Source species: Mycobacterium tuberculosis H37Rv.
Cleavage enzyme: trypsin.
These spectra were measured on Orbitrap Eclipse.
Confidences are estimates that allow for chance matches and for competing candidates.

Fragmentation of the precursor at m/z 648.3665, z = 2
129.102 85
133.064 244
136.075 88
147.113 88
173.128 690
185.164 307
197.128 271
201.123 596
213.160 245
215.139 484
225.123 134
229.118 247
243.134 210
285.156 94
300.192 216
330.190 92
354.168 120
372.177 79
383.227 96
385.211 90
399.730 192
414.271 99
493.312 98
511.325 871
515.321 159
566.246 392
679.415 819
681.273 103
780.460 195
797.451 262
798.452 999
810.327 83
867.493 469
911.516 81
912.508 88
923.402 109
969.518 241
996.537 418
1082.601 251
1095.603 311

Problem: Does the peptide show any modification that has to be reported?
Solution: No reportable modification.

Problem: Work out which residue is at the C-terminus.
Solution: Lysine, i.e. K.

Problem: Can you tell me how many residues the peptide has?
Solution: 13 residues long.

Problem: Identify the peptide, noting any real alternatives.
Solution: SIVESTPAPPGIK, 99%

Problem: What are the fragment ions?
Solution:
m/z 129.102: y1-H2O
m/z 147.113: y1
m/z 173.128: a2
m/z 185.164: internal IV-CO
m/z 201.123: b2
m/z 213.160: internal IV
m/z 229.118: internal VE
m/z 300.192: b3
m/z 414.271: y4
m/z 511.325: y5
m/z 679.415: y7
m/z 780.460: y8
m/z 867.493: y9
m/z 996.537: y10
m/z 1095.603: y11